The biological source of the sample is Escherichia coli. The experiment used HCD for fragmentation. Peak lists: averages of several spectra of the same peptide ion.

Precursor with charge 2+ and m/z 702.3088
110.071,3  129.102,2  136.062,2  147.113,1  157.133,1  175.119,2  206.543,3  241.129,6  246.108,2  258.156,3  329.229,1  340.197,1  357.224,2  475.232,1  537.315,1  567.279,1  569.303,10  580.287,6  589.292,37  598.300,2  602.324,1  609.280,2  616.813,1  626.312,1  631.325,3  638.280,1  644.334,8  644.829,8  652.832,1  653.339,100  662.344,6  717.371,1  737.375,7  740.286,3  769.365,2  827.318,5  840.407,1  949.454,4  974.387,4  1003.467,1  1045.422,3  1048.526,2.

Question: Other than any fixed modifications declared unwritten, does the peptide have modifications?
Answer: Modified: yes (phosphorylation on Y10).

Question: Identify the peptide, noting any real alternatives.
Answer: SGTIAFSGAY[+79.9663]HGR (confident)

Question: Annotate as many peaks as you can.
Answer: y7 = 827.32 | y8 = 974.39 | y9 = 1045.42 | imm H = 110.07 | y6 = 740.29 | b3 = 246.11 | y1 = 175.12

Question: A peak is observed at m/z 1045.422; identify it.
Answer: The m/z 1045.422 peak is y9, meaning the last 9 residues (AFSGAYHGR), charge 1+.

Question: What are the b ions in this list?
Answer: b3.